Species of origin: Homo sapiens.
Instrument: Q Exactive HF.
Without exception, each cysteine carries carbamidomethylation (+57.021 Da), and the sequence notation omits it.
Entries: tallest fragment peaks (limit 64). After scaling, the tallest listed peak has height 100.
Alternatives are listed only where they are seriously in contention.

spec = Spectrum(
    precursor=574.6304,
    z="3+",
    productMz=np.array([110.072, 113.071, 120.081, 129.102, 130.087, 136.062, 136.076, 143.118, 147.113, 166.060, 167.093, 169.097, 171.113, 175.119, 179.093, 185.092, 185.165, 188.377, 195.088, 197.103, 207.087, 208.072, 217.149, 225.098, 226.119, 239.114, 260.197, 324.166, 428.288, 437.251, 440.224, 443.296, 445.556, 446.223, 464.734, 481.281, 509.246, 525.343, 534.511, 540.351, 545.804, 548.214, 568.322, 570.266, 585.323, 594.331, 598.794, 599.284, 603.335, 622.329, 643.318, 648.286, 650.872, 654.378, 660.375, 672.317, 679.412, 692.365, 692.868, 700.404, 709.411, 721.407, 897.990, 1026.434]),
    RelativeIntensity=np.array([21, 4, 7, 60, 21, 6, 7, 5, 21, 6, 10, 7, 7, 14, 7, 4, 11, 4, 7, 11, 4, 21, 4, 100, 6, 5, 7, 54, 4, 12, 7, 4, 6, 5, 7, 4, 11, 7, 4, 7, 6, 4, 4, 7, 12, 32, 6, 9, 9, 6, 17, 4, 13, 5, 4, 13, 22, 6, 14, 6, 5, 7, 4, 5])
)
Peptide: SHVLPEGRS(ph)PGPPALK (confidence 99%)
Mods: phosphorylation on S9; Chemical formula: C73H121N22O24P; Share of listed intensity explained: 60%; Observed mass: 1720.869 Da
Peak assignments: 110.072: imm H, 129.102: y1-H2O, 130.087: y1-NH3, 147.113: y1, 169.097: int PA, 197.103: a2, 207.087: b2-H2O, 225.098: b2, 260.197: y2, 324.166: b3, 428.288: y4, 437.251: b4, 440.224: int PEGR, 481.281: y10-H3PO4²⁺, 525.343: y5, 545.804: y11-H3PO4²⁺, 594.331: y12-H3PO4²⁺, 643.318: y12²⁺, 650.872: y13-H3PO4²⁺, 679.412: y7, 700.404: y14-H3PO4²⁺, 1026.434: b9-NH3